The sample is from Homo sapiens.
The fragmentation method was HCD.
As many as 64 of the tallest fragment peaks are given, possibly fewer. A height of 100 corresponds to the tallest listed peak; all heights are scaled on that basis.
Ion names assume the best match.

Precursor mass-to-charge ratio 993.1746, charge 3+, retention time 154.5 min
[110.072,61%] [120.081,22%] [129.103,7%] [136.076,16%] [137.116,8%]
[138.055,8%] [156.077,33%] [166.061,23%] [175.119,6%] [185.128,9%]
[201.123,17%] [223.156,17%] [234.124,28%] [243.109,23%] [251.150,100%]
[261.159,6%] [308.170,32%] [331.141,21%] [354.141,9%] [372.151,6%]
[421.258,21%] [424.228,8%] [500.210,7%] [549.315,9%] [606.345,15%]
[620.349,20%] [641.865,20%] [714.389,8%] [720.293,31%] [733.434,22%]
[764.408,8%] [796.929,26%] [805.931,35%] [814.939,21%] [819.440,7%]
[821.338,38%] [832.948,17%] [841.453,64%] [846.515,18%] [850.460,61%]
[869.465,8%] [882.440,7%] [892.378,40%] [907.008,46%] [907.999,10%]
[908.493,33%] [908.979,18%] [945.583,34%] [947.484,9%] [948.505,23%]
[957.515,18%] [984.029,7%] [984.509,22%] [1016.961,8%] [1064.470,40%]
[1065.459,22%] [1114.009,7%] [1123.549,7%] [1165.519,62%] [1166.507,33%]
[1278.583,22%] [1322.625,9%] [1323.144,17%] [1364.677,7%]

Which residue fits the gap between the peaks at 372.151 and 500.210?
They sit 128.059 apart, and that matches glutamine (Q) (residue mass 128.059).

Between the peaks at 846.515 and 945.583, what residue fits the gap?
It works out to 99.068, which fits valine (V) (residue mass 99.068).

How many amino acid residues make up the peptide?
Number of residues: 29.

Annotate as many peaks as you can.
m/z 156.08: y1
m/z 243.11: y2
m/z 372.15: y3
m/z 500.21: y4
m/z 720.29: y6
m/z 821.34: y7
m/z 892.38: y8
m/z 1064.47: y10
m/z 1165.52: y11
m/z 1278.58: y12
m/z 1016.96: y20²⁺
m/z 251.15: b2
m/z 308.17: b3
m/z 421.26: b4
m/z 549.32: b5
m/z 620.35: b6
m/z 733.43: b7
m/z 846.52: b8
m/z 945.58: b9
m/z 606.35: b11²⁺
m/z 641.87: b12²⁺
m/z 764.41: b15²⁺
m/z 814.94: b16²⁺
m/z 850.46: b17²⁺
m/z 907.01: b18²⁺
m/z 957.52: b19²⁺
m/z 354.14: y3-H2O
m/z 805.93: b16-H2O²⁺
m/z 841.45: b17-H2O²⁺
m/z 948.51: b19-H2O²⁺
m/z 984.03: b20-H2O²⁺
m/z 223.16: a2
m/z 185.13: AI internal
m/z 110.07: immonium H
m/z 136.08: immonium Y

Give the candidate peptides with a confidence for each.
#1 LHGLQAILVHEASGTTAITATATGYQESH - 99%